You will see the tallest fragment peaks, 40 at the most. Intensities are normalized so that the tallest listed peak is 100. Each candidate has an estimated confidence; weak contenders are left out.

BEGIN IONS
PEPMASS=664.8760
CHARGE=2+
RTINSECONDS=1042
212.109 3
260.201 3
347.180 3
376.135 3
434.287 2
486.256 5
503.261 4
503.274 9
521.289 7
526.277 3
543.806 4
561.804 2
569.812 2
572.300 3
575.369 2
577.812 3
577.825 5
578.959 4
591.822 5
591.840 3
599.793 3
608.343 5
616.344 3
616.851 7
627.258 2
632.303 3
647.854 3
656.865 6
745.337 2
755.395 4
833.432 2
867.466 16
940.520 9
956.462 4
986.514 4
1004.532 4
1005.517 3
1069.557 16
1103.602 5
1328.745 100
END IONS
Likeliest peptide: PKVHLNHNEIK (99%)
Modified residues: none; Chemical formula: C59H97N19O16; Calculated monoisotopic mass: 1327.7361 Da; Precursor mass error: +1.0 ppm; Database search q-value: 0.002; From protein: 3-oxoacyl-[acyl-carrier-protein] synthase 2 (fabF, A0A3M7TBL0); Protein's organism: Chryseobacterium nematophagum; Precursor neutral mass: 1327.737 Da
Interpreted peaks: 260.201 y2, 503.274 y4, 867.466 y7, 1004.532 y8, 1103.602 y9, 616.344 y10(2+), 575.369 b5, 940.520 b8, 1069.557 b9, 591.822 b10(2+), 486.256 y4-NH3, 986.514 y8-H2O, 526.277 b9-H2O(2+), 1328.745 precursor

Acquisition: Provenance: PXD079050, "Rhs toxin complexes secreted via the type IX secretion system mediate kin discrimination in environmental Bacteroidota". organism=Chryseobacterium nematophagum. Sample conditions: material: culture supernatant (secreted proteins); time: overnight culture; extract: TCA precipitation. The digest was prepared with trypsin. The experiment used timsTOF HT as its mass spectrometer.